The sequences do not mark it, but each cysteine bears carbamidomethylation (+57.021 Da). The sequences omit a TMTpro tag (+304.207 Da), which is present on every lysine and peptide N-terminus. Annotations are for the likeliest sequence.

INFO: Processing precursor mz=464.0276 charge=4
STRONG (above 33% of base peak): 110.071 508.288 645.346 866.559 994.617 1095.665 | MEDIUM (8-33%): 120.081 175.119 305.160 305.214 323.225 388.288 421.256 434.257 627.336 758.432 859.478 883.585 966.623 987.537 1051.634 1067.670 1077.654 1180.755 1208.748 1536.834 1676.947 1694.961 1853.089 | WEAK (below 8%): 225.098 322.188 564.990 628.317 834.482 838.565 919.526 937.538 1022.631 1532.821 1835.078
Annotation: 175.119 y(1) | 322.188 y(2) | 421.256 y(3) | 508.288 y(4) | 645.346 y(5) | 758.432 y(6) | 859.478 y(7) | 987.537 y(8) | 434.257 b(1) | 866.559 b(2) | 994.617 b(3) | 1095.665 b(4) | 1208.748 b(5) | 305.160 y(2)-NH3 | 627.336 y(5)-H2O | 628.317 y(5)-NH3 | 1077.654 b(4)-H2O | 838.565 a(2) | 966.623 a(3) | 1067.670 a(4) | 1180.755 a(5) | 1853.089 precursor | 225.098 internal HS | 110.071 Imm-H | 120.081 Imm-F | 305.214 cleaved tag
Proposed peptide: EKQTIHSVFR (prob. 99%)
Elemental formula: C71[13C]14H139N19[15N]4O22
Monoisotopic mass: 1852.0816 Da
Share of listed intensity explained: 84%
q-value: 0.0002
Protein: ATP-binding cassette sub-family D member 3 (Abcd3, P16970)
Location: 288-297
Precursor neutral mass: 1852.081 Da
Residues whose order the peaks leave open: none

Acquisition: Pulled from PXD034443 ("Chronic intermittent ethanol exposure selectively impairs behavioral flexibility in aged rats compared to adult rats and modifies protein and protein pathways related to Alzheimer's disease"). The sample was sourced from Rattus norvegicus. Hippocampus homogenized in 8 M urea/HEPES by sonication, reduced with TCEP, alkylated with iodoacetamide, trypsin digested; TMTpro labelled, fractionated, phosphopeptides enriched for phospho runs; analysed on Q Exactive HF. Conditions of this sample: material: hippocampus; time: aged (70 weeks old at start); tmt mix: ethanol gavage and water gavage rats; fraction: 11. The digestion used trypsin. These spectra were measured on Q Exactive HF.